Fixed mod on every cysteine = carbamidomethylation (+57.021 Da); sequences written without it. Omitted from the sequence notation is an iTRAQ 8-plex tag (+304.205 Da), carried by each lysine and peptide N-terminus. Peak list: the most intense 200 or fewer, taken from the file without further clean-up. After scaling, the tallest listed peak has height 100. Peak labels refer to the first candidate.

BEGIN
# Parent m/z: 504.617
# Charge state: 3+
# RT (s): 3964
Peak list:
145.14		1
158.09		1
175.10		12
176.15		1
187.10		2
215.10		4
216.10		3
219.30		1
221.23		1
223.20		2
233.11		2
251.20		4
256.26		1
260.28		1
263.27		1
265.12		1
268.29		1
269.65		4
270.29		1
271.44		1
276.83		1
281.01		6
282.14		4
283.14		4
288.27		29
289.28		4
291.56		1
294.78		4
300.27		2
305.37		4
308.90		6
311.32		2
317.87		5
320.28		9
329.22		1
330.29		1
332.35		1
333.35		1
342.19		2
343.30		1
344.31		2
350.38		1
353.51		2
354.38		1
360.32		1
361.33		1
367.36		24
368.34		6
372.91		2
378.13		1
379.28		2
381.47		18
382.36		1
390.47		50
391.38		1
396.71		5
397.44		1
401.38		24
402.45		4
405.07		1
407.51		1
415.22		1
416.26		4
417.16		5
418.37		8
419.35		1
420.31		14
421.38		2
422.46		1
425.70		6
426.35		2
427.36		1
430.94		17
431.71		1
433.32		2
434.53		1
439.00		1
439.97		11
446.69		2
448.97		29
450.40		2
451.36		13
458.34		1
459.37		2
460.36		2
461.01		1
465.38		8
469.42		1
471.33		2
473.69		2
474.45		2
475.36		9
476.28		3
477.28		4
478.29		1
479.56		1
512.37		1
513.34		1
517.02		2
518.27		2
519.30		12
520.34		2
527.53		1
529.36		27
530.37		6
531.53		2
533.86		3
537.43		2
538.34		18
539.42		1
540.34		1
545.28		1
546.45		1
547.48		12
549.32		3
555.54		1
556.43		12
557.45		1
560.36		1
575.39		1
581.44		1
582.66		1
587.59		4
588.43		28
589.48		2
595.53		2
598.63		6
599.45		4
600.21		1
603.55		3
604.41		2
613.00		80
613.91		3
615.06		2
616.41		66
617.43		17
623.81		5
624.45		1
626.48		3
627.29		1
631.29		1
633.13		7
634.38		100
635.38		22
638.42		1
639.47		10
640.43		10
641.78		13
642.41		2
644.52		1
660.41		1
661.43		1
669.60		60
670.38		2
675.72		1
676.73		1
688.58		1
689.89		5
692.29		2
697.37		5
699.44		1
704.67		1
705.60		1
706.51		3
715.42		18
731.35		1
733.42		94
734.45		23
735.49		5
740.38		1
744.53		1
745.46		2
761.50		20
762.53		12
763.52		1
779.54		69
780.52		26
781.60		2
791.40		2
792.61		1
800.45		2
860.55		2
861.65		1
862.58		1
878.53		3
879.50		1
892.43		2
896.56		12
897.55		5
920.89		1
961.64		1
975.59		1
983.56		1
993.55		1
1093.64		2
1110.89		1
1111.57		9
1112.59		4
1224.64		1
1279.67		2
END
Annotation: 175.10 -> y1 +R, 288.27 -> y2 +L, 401.38 -> y3 +I, 529.36 -> y4 +Q, 616.41 -> y5 +S, 308.90 -> y5++, 779.54 -> y6 +Y, 390.47 -> y6++, 420.31 -> b1 +D, 519.30 -> b2 +V, 634.38 -> b3 +D, 733.42 -> b4 +V, 367.36 -> b4++, 896.56 -> b5 +Y, 448.97 -> b5++, 1111.57 -> b7 +SQ, 556.43 -> b7++, 613.00 -> b8++ +I, 669.60 -> b9++ +L, 761.50 -> y6-H2O, 381.47 -> y6-H2O++, 430.94 -> y7-H2O++, 715.42 -> b4-H2O, 439.97 -> y7++ or b5-H2O++, 402.45 -> y3 isotope, 421.38 -> b1 isotope, 520.34 -> b2 isotope, 530.37 -> y4 isotope, 617.43 -> y5 isotope, 635.38 -> b3 isotope, 734.45 -> b4 isotope, 762.53 -> y6-H2O isotope, 780.52 -> y6 isotope, 897.55 -> b5 isotope, 1112.59 -> b7 isotope
Peptide: DVDVYSQILR
Match probability: 99%
Not ruled out: nothing close
Formula: C60[13C]7H110N17[15N]O21
Intensity explained: 68%
Cleavages seen: 9 of 9
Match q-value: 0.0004
Precursor neutral mass: 1510.829 Da
Order not shown by the fragments: none

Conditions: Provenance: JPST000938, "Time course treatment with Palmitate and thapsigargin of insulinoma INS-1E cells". The sample was sourced from Rattus rattus. Conditions of this sample: material: INS-1E insulinoma cells; strain: INS-1E. Proteins were proteolysed with trypsin. Instrument and fragmentation method: LTQ Orbitrap Velos, CID. Fragment tolerance: 0.5 m/z.